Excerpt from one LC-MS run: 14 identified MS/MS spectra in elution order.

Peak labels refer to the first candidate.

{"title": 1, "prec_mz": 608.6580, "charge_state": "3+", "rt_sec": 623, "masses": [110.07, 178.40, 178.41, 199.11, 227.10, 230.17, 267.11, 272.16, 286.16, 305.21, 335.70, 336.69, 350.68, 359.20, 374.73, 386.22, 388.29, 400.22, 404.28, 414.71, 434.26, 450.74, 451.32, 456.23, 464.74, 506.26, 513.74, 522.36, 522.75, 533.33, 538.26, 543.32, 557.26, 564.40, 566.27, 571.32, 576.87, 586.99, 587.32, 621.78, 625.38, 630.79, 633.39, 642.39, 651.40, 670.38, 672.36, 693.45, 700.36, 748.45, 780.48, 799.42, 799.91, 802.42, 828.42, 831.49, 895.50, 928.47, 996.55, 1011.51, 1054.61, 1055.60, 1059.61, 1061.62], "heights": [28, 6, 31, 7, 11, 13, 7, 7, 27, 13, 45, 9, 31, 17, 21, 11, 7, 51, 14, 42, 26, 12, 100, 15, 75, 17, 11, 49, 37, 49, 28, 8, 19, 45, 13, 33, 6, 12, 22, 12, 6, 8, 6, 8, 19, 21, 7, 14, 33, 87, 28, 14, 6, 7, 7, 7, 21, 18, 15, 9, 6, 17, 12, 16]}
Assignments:
110.07  immonium H
267.11  HE internal
286.16  b2²⁺
305.21  tag ion
350.68  b3²⁺
414.71  b4²⁺
434.26  b1
451.32  y1
456.23  b5-H2O²⁺
513.74  b6-H2O²⁺
522.75  b6²⁺
543.32  a2
557.26  b7-H2O²⁺
564.40  y2
566.27  b7²⁺
571.32  b2
621.78  b8-H2O²⁺
630.79  b8²⁺
672.36  a3
693.45  y3
700.36  b3
780.48  y4
828.42  b4
895.50  y5
996.55  y6
Possible sequences:
1) [+304.2071]-EHEQTDSEIK[+304.2071] - 99%
Bond coverage: 9 of 9; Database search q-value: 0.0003; Organism: Homo sapiens; Observed mass: 1822.952 Da

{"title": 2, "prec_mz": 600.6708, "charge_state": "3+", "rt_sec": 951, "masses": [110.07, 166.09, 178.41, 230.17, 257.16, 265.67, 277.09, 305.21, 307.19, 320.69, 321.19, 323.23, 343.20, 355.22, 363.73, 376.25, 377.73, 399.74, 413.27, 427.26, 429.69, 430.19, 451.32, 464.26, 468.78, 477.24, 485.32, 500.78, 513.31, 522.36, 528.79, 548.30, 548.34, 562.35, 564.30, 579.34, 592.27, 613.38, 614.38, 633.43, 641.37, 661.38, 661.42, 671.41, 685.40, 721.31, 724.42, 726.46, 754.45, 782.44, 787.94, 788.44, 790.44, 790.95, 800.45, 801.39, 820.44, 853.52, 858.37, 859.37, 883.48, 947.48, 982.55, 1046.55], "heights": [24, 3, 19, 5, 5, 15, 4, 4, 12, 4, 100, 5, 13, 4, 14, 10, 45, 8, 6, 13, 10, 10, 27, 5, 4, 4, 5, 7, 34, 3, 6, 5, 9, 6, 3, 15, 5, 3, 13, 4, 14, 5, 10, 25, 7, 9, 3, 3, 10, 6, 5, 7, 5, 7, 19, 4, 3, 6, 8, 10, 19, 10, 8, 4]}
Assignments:
110.07  immonium H
257.16  b2²⁺
277.09  M[+15.9949]E internal
305.21  tag ion
321.19  b3²⁺
376.25  b1
377.73  b4²⁺
427.26  b5²⁺
451.32  y1
485.32  a2
500.78  b6²⁺
513.31  b2
579.34  p-CH4SO³⁺
613.38  a3
614.38  y2
641.37  b3
671.41  y3
726.46  a4
754.45  b4
782.44  y4-H2O
800.45  y4
853.52  b5
883.48  y5-CH4SO
947.48  y5
982.55  b6-H2O
1046.55  y6
Possible sequences:
1) [+304.2071]-AHQLVM[+15.9949]EGYK[+304.2071] - 99%
Bond coverage: 9 of 9; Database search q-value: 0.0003; Organism: Homo sapiens; Observed mass: 1798.991 Da

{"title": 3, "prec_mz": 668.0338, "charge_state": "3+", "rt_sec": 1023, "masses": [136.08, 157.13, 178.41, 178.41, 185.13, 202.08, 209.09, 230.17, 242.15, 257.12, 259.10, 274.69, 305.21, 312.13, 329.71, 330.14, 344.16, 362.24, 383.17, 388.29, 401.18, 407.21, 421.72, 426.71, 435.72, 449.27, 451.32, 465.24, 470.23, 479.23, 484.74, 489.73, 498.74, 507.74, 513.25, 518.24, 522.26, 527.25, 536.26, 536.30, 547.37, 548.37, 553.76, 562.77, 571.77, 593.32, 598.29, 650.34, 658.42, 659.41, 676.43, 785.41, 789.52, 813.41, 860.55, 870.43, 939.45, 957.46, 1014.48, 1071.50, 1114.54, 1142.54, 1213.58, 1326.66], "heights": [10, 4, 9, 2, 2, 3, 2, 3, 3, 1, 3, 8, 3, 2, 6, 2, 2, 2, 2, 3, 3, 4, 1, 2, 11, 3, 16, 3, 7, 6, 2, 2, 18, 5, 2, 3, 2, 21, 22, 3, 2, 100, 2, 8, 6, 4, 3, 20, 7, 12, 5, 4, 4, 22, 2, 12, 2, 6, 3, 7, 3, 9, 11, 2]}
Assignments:
136.08  immonium Y
157.13  AL-CO internal
185.13  AL internal
202.08  SGG internal
242.15  LQ internal
257.12  GGAA internal
259.10  GSGG internal
274.69  y2²⁺
305.21  tag ion
362.24  b1
449.27  b2
451.32  y1
536.30  b3
548.37  y2
593.32  b4
650.34  b5
658.42  y3-H2O
659.41  y3-NH3
676.43  y3
785.41  a6
789.52  y4
813.41  b6
860.55  y5
870.43  b7
939.45  b8-H2O
957.46  b8
1014.48  b9
1071.50  b10
1114.54  a11
1142.54  b11
1213.58  b12
1326.66  b13
Possible sequences:
1) [+304.2071]-GSSGGYGSGGAALQPK[+304.2071] - 99%
Bond coverage: 15 of 15; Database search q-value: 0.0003; Organism: Homo sapiens; Observed mass: 2001.080 Da

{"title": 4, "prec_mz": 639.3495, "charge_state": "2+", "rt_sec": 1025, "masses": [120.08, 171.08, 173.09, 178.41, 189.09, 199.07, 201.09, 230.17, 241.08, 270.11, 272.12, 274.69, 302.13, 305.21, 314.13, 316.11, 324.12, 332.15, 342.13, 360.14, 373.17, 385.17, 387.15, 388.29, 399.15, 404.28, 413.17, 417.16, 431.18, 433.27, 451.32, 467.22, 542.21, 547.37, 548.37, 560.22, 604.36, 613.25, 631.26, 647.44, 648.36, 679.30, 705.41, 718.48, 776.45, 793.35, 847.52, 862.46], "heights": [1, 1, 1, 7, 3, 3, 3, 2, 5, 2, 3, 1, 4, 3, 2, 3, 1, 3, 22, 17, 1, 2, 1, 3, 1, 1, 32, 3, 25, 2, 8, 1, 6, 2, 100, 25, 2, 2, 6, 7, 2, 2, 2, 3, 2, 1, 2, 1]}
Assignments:
173.09  TA internal
201.09  AE internal
241.08  b2-H2O
272.12  AEA internal
302.13  TAE internal
305.21  tag ion
332.15  a3
342.13  b3-H2O
360.14  b3
373.17  TAEA internal
413.17  b4-H2O
417.16  DTAE internal
431.18  b4
451.32  y1
542.21  b5-H2O
548.37  y2
560.22  b5
613.25  b6-H2O
631.26  b6
647.44  y3
718.48  y4
847.52  y5
Possible sequences:
1) [+42.0106]-TDTAEAVPK[+304.2071] - 99%
Bond coverage: 6 of 8; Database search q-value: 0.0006; Organism: Homo sapiens; Observed mass: 1276.684 Da

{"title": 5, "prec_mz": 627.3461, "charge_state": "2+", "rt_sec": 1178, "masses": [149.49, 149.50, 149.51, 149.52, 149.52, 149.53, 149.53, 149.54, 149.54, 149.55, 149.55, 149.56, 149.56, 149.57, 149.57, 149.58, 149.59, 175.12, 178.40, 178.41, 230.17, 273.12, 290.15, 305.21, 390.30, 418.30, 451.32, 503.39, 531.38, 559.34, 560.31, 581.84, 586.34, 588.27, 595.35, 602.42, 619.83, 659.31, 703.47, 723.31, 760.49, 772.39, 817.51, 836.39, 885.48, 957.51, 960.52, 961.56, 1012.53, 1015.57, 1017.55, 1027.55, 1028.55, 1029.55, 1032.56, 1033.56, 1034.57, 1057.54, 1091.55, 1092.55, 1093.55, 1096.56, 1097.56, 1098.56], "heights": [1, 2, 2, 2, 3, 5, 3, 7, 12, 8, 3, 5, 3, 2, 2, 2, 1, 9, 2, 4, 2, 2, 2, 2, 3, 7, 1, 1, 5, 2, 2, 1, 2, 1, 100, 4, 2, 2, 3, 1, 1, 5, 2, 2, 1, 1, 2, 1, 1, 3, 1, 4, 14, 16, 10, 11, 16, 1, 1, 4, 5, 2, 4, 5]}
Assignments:
175.12  y1
273.12  y2-NH3
290.15  y2
305.21  tag ion
390.30  a1
418.30  b1
503.39  a2
531.38  b2
588.27  y6-CH4SO
595.35  p-CH4SO²⁺
602.42  b3
659.31  y7-CH4SO
703.47  b4
723.31  y7
760.49  b5
772.39  y8-CH4SO
817.51  b6
836.39  y8
1015.57  b8-CH4SO
Possible sequences:
1) [+304.2071]-LLATGGM[+15.9949]DR - 90%
Bond coverage: 8 of 8; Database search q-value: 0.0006; Organism: Homo sapiens; Observed mass: 1252.678 Da

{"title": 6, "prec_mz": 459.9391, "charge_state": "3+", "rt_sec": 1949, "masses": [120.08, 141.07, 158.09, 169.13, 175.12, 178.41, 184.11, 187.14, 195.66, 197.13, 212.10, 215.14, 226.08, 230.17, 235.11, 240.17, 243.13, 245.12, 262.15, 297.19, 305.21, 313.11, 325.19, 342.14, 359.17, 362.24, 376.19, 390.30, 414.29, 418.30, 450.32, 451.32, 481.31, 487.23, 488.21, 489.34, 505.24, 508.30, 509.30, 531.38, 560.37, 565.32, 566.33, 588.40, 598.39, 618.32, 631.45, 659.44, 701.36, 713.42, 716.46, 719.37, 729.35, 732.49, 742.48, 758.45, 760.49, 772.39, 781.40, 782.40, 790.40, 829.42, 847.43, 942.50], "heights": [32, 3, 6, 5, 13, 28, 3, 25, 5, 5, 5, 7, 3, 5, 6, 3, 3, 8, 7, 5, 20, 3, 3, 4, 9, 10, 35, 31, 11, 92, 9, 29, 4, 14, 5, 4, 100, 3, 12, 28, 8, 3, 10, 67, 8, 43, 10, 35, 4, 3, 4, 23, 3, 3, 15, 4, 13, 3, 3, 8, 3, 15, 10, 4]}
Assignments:
158.09  y1-NH3
175.12  y1
187.14  TI-CO internal
197.13  TI-H2O internal
215.14  TI internal
243.13  IE internal
245.12  y2-NH3
262.15  y2
305.21  tag ion
359.17  y3-NH3
376.19  y3
390.30  a1
418.30  b1
487.23  y4-H2O
488.21  y4-NH3
505.24  y4
531.38  b2
588.40  b3
618.32  y5
631.45  a4
659.44  b4
701.36  y6-H2O
719.37  y6
732.49  a5
742.48  b5-H2O
760.49  b5
772.39  y7-H2O
790.40  y7
829.42  y8-H2O
847.43  y8
942.50  y9-H2O
Possible sequences:
1) [+304.2071]-ILGATIENSR - 99%
Bond coverage: 9 of 9; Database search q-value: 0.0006; Organism: Homo sapiens; Observed mass: 1376.795 Da

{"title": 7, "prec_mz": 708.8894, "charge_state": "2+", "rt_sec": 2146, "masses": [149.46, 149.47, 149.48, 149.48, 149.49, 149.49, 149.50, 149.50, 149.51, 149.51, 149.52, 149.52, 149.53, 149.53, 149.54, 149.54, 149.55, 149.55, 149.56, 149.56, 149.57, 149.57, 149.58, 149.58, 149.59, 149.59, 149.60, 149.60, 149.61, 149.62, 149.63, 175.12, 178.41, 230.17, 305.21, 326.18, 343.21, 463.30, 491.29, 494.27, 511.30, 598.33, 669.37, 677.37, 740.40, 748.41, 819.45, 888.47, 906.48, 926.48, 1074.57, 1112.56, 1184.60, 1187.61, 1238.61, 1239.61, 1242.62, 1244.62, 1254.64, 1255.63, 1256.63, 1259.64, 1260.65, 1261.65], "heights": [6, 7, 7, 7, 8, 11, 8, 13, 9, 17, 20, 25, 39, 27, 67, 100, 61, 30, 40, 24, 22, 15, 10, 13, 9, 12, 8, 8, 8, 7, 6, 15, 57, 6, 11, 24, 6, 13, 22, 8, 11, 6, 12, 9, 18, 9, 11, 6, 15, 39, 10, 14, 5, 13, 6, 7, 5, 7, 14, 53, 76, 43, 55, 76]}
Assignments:
175.12  y1
305.21  tag ion
326.18  y3-NH3
343.21  y3
463.30  a1
491.29  b1
494.27  y5-NH3
511.30  y5
598.33  y6
669.37  y7
677.37  b2
740.40  y8
748.41  b3
819.45  b4
888.47  b5-H2O
906.48  b5
926.48  y9
1074.57  b7
Possible sequences:
1) [+304.2071]-WWAASPAPAR - 99%
Bond coverage: 7 of 9; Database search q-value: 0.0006; Organism: Homo sapiens; Observed mass: 1415.764 Da

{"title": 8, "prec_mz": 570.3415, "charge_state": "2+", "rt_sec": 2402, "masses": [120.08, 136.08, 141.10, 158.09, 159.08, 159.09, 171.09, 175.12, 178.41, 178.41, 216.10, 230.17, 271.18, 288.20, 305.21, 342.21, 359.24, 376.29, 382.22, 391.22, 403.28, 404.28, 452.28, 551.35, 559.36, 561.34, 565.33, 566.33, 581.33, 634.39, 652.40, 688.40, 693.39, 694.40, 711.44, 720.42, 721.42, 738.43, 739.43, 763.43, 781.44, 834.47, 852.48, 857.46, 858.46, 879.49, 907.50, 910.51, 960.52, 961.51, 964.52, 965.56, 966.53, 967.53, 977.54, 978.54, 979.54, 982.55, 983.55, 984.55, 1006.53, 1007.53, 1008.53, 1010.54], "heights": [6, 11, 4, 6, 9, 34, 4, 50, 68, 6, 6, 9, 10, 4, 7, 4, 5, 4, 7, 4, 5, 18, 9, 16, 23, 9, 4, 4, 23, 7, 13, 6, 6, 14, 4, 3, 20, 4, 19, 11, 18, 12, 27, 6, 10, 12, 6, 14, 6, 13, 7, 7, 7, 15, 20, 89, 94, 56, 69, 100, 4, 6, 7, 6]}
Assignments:
120.08  immonium F
158.09  y1-NH3
175.12  y1
271.18  y2-NH3
288.20  y2
305.21  tag ion
342.21  y3-NH3
359.24  y3
452.28  b1
559.36  y5
561.34  p-H2O²⁺
581.33  b2
688.40  y6
763.43  b4-H2O
781.44  b4
834.47  b5-H2O
852.48  b5
965.56  b6
Possible sequences:
1) [+304.2071]-FEISAIR - 99%
Bond coverage: 5 of 6; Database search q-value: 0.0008; Organism: Homo sapiens; Observed mass: 1138.668 Da

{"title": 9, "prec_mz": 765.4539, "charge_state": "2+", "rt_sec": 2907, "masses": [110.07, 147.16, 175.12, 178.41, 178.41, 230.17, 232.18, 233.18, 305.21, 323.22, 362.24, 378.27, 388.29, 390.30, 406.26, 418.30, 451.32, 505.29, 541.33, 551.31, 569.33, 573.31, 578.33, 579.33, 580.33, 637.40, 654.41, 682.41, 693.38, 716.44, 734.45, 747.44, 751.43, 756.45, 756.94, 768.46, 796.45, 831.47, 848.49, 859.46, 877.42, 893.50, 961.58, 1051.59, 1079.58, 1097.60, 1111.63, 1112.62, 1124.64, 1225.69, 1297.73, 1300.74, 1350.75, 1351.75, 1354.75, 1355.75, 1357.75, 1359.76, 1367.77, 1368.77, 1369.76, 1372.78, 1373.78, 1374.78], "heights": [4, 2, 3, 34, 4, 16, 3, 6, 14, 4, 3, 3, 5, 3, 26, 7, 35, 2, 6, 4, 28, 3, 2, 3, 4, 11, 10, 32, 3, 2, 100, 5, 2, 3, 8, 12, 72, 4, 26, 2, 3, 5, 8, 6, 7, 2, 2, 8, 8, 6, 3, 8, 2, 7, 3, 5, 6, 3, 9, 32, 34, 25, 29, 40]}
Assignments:
305.21  tag ion
378.27  a1
406.26  b1
451.32  y1
541.33  a2
551.31  b2-H2O
569.33  b2
637.40  y2
654.41  a3
682.41  b3
716.44  y3-H2O
734.45  y3
756.45  p-H2O²⁺
756.94  p-NH3²⁺
768.46  a4
796.45  b4
831.47  y4-NH3
848.49  y4
893.50  b5
961.58  y5
1051.59  a6
1079.58  b6
1124.64  y6
Possible sequences:
1) [+304.2071]-TYLNPWK[+304.2071] - 99%
Bond coverage: 6 of 6; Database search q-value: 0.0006; Organism: Homo sapiens; Observed mass: 1528.893 Da

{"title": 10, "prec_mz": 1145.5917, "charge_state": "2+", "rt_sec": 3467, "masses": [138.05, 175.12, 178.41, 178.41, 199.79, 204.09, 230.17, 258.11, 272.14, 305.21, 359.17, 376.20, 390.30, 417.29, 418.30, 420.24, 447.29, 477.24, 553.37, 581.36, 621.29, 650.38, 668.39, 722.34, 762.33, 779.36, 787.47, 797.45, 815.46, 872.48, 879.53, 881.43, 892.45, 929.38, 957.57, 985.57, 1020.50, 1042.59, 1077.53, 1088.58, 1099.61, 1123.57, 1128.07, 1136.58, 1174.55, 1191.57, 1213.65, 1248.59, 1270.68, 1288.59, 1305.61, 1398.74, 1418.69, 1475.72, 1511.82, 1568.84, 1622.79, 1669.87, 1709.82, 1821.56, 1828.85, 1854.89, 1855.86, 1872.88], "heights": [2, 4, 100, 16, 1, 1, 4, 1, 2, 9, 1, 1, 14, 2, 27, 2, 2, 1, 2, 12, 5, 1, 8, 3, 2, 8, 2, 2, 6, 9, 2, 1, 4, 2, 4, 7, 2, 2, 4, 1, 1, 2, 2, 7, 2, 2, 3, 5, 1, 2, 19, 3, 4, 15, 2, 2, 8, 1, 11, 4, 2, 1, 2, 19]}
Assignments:
175.12  y1
272.14  y2-NH3
305.21  tag ion
359.17  y3-NH3
376.20  y3
390.30  a1
418.30  b1
477.24  y4
553.37  a2
581.36  b2
621.29  y6
650.38  b3-H2O
668.39  b3
722.34  y7
762.33  y8-NH3
779.36  y8
787.47  a4
797.45  b4-H2O
815.46  b4
872.48  b5
892.45  y9
957.57  a6
985.57  b6
1020.50  y10
1042.59  b7
1077.53  y11
1099.61  b8
1136.58  p-H2O²⁺
1174.55  y12-NH3
1191.57  y12
1213.65  b9
1248.59  y13
1270.68  b10
1288.59  y14-NH3
1305.61  y14
1398.74  b11
1418.69  y15
1475.72  y16
1511.82  b12
1568.84  b13
1622.79  y17
1709.82  y18
1854.89  y19-H2O
1855.86  y19-NH3
1872.88  y19
Possible sequences:
1) [+304.2071]-IYSFGLGGNGQLGTGSTSNR - 99%
Bond coverage: 17 of 19; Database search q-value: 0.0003; Organism: Homo sapiens; Observed mass: 2289.169 Da

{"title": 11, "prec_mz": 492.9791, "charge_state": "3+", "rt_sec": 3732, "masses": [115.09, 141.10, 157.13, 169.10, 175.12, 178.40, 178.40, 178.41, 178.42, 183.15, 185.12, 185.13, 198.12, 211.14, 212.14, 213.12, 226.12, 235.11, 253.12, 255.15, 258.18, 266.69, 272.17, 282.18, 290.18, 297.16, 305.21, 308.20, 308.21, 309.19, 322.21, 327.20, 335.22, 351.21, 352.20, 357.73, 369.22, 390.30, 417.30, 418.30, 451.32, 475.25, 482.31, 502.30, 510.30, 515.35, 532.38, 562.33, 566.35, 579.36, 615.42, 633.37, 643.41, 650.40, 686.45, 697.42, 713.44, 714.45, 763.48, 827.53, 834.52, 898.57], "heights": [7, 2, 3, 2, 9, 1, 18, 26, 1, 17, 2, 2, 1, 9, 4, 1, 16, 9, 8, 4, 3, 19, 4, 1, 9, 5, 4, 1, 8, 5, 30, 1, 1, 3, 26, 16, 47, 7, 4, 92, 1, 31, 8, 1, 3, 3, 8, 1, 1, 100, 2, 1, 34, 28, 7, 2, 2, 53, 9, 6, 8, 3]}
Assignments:
141.10  AP-CO internal
157.13  AL-CO internal
169.10  AP internal
175.12  y1
183.15  PL-CO internal
185.12  y3²⁺
185.13  AL internal
198.12  PQ-CO internal
211.14  PL internal
226.12  PQ internal
255.15  y2-NH3
272.17  y2
282.18  LAP internal
290.18  y5²⁺
297.16  PQA internal
305.21  tag ion
308.20  PLP internal
351.21  y3-H2O
352.20  y3-NH3
369.22  y3
390.30  a1
418.30  b1
482.31  y4
515.35  b2
562.33  y5-NH3
579.36  y5
615.42  a3
633.37  y6-NH3
643.41  b3
650.40  y6
686.45  a4
697.42  b4-NH3
714.45  b4
763.48  y7
827.53  b5
834.52  y8
898.57  b6
Possible sequences:
1) [+304.2071]-LPQALAPLPPR - 99%
Bond coverage: 10 of 10; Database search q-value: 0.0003; Organism: Homo sapiens; Observed mass: 1475.915 Da

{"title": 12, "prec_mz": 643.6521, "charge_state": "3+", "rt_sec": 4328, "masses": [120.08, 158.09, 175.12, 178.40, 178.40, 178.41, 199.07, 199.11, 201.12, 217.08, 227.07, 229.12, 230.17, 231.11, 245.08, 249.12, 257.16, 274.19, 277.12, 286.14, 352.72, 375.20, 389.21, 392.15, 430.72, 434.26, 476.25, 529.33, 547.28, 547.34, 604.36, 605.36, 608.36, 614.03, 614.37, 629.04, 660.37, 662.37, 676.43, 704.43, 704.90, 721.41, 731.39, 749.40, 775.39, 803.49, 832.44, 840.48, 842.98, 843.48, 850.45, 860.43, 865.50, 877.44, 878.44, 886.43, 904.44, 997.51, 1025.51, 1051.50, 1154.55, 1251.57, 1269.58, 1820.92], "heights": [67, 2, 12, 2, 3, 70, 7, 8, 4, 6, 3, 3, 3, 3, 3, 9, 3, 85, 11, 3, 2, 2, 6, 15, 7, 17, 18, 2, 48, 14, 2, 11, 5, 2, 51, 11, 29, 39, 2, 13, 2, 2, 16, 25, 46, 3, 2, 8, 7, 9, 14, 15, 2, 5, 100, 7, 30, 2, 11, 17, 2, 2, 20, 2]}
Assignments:
120.08  immonium F
158.09  y1-NH3
175.12  y1
199.07  SE-H2O internal
201.12  LD-CO internal
217.08  SE internal
227.07  ED-H2O internal
229.12  LD internal
245.08  ED internal
249.12  EF-CO internal
257.16  y2-NH3
274.19  y2
277.12  EF internal
389.21  y3
392.15  FED internal
434.26  b1
476.25  y4
529.33  b2-H2O
547.28  y5
547.34  b2
660.37  y6
662.37  b3
721.41  a4
731.39  b4-H2O
749.40  b4
775.39  y7
850.45  a5
860.43  b5-H2O
878.44  b5
886.43  y8-H2O
904.44  y8
997.51  a6
1025.51  b6
1051.50  y9
1154.55  b7
1251.57  b8-H2O
1269.58  b8
Possible sequences:
1) [+304.2071]-ELDSEFEDLASDVR - 99%
Bond coverage: 13 of 13; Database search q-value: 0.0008; Organism: Homo sapiens; Observed mass: 1927.934 Da

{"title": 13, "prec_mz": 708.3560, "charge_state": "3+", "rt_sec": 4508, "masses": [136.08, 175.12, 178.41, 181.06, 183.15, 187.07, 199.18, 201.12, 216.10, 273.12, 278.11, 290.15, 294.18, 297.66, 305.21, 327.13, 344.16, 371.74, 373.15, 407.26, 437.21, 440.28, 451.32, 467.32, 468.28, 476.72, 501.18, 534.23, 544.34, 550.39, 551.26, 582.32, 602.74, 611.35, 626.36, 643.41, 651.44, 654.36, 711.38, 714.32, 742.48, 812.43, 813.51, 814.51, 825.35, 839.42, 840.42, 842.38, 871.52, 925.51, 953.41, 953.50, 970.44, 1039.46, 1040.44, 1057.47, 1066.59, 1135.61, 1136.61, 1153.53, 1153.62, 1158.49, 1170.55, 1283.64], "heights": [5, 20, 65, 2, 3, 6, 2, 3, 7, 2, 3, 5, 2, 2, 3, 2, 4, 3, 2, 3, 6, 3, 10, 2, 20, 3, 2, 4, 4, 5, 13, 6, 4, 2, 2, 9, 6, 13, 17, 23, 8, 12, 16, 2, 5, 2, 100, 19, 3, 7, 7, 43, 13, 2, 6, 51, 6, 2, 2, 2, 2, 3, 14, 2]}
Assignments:
136.08  immonium Y
175.12  y1
187.07  GE internal
201.12  IS internal
216.10  SQ internal
273.12  y2-NH3
278.11  YN internal
290.15  y2
305.21  tag ion
344.16  SQQ internal
373.15  WGE internal
437.21  y3
440.28  a1
468.28  b1
476.72  y7-H2O²⁺
534.23  y4-NH3
551.26  y4
626.36  a2
654.36  b2
711.38  b3
714.32  y5
812.43  a4
825.35  y6-NH3
840.42  b4
842.38  y6
925.51  a5
953.41  y7-NH3
953.50  b5
970.44  y7
1039.46  y8-H2O
1040.44  y8-NH3
1057.47  y8
1066.59  b6
1135.61  b7-H2O
1136.61  b7-H2O M+1
1153.53  y9-NH3
1153.62  b7
1170.55  y9
1283.64  y10
Possible sequences:
1) [+304.2071]-YWGEIISQQYNFDR - 99%
Bond coverage: 13 of 13; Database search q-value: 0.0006; Organism: Homo sapiens; Observed mass: 2122.046 Da

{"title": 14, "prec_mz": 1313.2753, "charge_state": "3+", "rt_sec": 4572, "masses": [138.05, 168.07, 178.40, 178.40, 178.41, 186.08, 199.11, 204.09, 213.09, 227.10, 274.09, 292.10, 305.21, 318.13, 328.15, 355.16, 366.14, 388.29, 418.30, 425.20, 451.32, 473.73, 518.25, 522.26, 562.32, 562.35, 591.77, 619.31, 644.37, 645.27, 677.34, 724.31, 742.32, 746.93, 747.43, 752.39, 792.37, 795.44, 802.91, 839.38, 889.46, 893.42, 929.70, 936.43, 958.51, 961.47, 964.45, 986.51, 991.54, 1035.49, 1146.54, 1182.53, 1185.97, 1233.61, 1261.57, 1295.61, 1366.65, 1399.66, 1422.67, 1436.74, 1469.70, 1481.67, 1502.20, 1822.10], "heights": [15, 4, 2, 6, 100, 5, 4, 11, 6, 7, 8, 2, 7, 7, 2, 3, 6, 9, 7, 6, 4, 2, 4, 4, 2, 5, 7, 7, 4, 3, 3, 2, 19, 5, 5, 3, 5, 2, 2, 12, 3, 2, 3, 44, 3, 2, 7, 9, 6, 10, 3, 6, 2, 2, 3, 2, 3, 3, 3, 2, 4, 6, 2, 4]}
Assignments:
305.21  tag ion
318.13  y3
328.15  PTE internal
425.20  PPTE internal
522.26  PPPTE internal
562.32  b2
619.31  PPPPTE internal
645.27  y6
677.34  b3
724.31  y7-H2O
742.32  y7
792.37  b4
839.38  y8
889.46  PDDEK[+304.2071] internal
893.42  b5
936.43  y9
961.47  y15²⁺
964.45  b6
986.51  PPDDEK[+304.2071] internal
1035.49  b7
1146.54  y18-H2O²⁺
1182.53  b8
1295.61  b9
1366.65  b10
1481.67  b11
Possible sequences:
1) [+304.2071]-EQDDTAAM[+15.9949]LADFIDC[+57.0215]PPDDEK[+304.2071]PPPPTEPDS - 99%
Bond coverage: 16 of 29; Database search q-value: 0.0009; Organism: Homo sapiens; Observed mass: 3936.804 Da

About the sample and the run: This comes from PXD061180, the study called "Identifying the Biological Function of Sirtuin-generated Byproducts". Organism of origin: Homo sapiens. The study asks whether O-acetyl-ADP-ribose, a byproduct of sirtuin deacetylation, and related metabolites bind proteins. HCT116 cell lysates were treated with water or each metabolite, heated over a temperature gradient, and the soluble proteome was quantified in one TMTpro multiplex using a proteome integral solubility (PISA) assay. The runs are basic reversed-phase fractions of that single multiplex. Conditions of this sample: strain: HCT116; material: cell lysate; extract: soluble fraction after 48-58 °C heat gradient; multiplexed treatments: water control, O-acetyl-ADP-ribose, ADP-ribose, nicotinamide, NAD, AMP (1 mM each). The peptides come from proteins digested with trypsin. The fragmentation method was HCD, and the measurements were made on Orbitrap Fusion Lumos.